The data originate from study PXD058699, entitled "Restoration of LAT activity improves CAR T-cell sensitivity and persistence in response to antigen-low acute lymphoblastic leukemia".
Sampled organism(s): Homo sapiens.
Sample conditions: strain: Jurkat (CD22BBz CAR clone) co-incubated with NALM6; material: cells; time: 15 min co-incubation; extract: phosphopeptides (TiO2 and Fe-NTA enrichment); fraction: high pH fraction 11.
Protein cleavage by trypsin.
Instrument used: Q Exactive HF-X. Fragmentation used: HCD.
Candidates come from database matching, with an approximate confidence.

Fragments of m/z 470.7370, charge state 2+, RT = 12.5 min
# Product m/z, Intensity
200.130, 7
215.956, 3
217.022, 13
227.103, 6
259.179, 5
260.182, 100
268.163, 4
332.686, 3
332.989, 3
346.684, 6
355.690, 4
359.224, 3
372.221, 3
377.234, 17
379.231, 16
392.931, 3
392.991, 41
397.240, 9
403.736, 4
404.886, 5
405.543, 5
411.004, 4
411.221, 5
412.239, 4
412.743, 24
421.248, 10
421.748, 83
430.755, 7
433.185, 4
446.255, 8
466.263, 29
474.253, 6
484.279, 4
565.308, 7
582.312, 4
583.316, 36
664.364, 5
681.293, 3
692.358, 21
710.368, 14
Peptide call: R(+6.02)PHS(+79.97)PEK(+4.03)
ID confidence: 98%
Modified residues: a heavy SILAC label on R1, phosphorylation on S4 and a SILAC label on K7
Theoretical neutral mass: 939.4573 Da
Mass error: +2.3 ppm
Cleavages seen: 3 of 6
Protein: Nuclear cap-binding protein subunit 3 (NCBP3, Q53F19)
Taxon: Homo sapiens
Order not fixed by the main ion series: R1-P2, P5-K7
What each peak is: 227.103: internal-PE | 260.182: b(2) | 346.684: b(6)-H3PO4^2 | 359.224: y(3)-H2O | 377.234: y(3) | 379.231: b(3)-H2O | 397.240: b(3) | 421.748: precursor-H3PO4^2 | 446.255: y(4)-H3PO4 | 466.263: b(4)-H3PO4 | 583.316: y(5)-H3PO4 | 681.293: y(5) | 692.358: b(6)-H3PO4